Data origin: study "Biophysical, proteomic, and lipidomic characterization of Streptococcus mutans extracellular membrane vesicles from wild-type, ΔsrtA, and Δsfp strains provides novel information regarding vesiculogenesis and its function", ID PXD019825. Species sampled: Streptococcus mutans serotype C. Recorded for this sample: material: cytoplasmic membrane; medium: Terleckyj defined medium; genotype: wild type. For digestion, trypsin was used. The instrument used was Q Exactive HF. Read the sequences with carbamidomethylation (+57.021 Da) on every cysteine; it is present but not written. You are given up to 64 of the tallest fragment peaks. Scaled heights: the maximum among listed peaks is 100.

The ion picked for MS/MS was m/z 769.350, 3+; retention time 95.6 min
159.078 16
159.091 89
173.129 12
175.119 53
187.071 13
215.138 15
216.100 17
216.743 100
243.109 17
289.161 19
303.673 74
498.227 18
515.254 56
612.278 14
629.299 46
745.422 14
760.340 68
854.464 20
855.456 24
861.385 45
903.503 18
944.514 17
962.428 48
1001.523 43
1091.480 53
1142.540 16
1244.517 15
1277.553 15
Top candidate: GLGEMNADQLWETTMNPENR [90%]
Formula: C95H148N28O35S2
Monoisotopic mass: 2305.0103 Da
Matched intensity: 56%
Bonds covered: 9 of 19
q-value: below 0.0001
Protein: DNA topoisomerase 4 subunit B (parE, A0AAX1K4A9)
Order taken from the database: G1-L10, P17-E18
Explained peaks: 159.091: Imm-W, 760.340: y6, 515.254: y4, 1091.480: y9, 175.119: y1, 962.428: y8, 629.299: y5, 861.385: y7, 289.161: y2, 498.227: y4-NH3, 1277.553: y10, 612.278: y5-NH3, 187.071: internal GE